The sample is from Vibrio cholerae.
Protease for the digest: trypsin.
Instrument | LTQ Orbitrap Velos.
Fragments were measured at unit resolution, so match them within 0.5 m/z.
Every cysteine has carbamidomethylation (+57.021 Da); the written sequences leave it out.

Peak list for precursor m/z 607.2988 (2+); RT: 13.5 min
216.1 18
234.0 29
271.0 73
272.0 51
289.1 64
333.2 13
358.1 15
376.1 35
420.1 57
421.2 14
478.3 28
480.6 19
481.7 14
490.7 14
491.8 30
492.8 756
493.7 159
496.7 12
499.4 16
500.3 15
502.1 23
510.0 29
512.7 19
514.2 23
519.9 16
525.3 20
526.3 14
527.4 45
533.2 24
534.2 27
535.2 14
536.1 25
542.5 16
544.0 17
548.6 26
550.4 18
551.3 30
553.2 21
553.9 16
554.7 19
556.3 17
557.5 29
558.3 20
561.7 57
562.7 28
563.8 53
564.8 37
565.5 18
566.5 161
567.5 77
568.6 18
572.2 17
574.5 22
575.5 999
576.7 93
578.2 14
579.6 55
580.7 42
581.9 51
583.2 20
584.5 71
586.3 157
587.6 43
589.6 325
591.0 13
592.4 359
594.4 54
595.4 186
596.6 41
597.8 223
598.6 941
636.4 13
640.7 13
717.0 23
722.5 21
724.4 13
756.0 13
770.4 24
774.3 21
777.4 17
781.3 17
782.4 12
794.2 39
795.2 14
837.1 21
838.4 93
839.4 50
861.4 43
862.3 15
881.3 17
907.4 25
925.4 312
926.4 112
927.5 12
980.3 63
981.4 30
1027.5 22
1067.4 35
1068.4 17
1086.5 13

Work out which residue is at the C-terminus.
K = lysine.

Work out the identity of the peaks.
234.0 [y2] | 271.0 [b2-18] | 289.1 [b2] | 376.1 [b3] | 420.1 [y4] | 421.2 [y4 isotope] | 533.2 [y5] | 534.2 [b5] | 598.6 [prec-18^2] | 794.2 [b7] | 795.2 [b7 isotope] | 838.4 [y8] | 839.4 [y8 isotope] | 907.4 [y9-18] | 925.4 [y9] | 926.4 [y9 isotope] | 980.3 [b9] | 981.4 [b9 isotope] | 1067.4 [b10] | 1068.4 [b10 isotope]

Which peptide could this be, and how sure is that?
CKSGTM[Oxidation]ISVSK - secure, 99%

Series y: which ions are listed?
y2, y4, y5, y8 and y9.